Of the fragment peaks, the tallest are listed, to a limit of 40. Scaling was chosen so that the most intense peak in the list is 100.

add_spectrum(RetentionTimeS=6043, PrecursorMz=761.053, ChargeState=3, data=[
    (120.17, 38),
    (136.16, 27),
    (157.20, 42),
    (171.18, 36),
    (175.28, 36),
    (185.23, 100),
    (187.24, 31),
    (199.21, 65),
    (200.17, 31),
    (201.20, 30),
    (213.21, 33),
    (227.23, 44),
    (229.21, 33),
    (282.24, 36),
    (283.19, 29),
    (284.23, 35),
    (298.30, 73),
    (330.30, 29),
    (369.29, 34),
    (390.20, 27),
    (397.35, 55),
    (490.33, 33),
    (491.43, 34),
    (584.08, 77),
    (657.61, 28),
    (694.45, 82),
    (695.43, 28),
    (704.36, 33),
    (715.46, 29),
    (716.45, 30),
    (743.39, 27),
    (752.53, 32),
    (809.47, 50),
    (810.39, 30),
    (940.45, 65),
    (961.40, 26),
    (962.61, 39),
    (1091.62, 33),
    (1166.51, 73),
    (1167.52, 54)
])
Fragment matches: 175.28: y1, 490.33: y4, 694.45: y6, 809.47: y7, 940.45: y8, 1166.51: y10, 584.08: y10 2+, 657.61: y11 2+, 185.23: b2, 298.30: b3, 397.35: b4, 157.20: a2 or y1-H2O, 120.17: immonium F, 695.43: y6 isotope, 810.39: y7 isotope, 1167.52: y10 isotope
Hits:
* IALVLTDLEM(+15.99)PEMDGFTLTR (confidence 99%)
Calculated monoisotopic mass: 2280.1382 Da | Intensity explained: 52% | Bonds covered: 10 of 19 | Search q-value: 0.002 | Residues the ladder does not order: I1-A2, L5-E9, P11-E12, G15-F16, T17-T19

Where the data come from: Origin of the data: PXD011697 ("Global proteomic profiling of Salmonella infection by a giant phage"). The sample was taken from Salmonella phage SPN3US. Peptides were generated by digestion with trypsin. Run on Orbitrap Fusion Lumos. Fragments were measured at unit resolution, so match them within 0.5 m/z.